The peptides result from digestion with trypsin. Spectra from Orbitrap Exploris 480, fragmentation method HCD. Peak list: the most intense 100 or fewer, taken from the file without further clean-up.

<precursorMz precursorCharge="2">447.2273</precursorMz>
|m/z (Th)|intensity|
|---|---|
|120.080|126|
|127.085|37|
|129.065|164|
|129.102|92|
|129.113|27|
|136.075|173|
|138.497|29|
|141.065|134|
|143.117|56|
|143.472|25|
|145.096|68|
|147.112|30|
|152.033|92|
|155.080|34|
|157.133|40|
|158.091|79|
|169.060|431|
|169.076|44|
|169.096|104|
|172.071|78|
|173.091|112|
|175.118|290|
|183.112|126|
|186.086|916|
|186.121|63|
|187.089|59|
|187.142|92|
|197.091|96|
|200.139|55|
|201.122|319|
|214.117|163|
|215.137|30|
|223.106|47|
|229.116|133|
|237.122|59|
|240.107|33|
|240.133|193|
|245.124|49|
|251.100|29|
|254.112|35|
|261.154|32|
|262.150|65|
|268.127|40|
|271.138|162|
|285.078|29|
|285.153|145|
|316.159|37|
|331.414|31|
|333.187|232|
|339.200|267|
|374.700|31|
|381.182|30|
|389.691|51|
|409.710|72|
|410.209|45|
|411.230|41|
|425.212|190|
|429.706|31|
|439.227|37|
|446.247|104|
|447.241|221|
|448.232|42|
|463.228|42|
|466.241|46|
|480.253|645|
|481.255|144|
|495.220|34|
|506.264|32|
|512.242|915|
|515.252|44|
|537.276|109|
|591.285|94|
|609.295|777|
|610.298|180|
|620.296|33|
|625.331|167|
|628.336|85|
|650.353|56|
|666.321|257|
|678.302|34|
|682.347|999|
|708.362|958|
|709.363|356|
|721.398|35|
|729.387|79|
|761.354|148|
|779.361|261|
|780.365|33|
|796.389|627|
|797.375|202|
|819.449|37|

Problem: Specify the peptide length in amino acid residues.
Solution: A total of 8 residues.

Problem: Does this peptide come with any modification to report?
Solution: No, nothing to report.

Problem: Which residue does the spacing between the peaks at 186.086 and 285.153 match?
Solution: Here the gap is 99.067, a match for valine (V) with its residue mass of 99.068.

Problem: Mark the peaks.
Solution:
  175.12 y1
  333.19 y3
  480.25 y4
  609.30 y5
  708.36 y6
  186.09 b2
  285.15 b3
  316.16 y3-NH3
  463.23 y4-NH3
  591.29 y5-H2O
  409.71 y7-H2O++
  169.06 b2-NH3
  268.13 b3-NH3
  158.09 a2
  120.08 Imm-F
  129.11 Imm-R
  187.09 b2 iso1
  410.21 y7-H2O++ iso1
  481.26 y4 iso1
  610.30 y5 iso1
  709.36 y6 iso1

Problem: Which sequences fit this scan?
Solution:
1. GQVEFGTR (95%)

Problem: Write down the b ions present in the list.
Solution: b2 and b3.

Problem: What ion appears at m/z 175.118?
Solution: That peak, m/z 175.118, is y1: the last residue (R), charge 1+.

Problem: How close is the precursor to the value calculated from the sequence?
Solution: The calculated m/z is 447.2274, so the error is -0.3 ppm.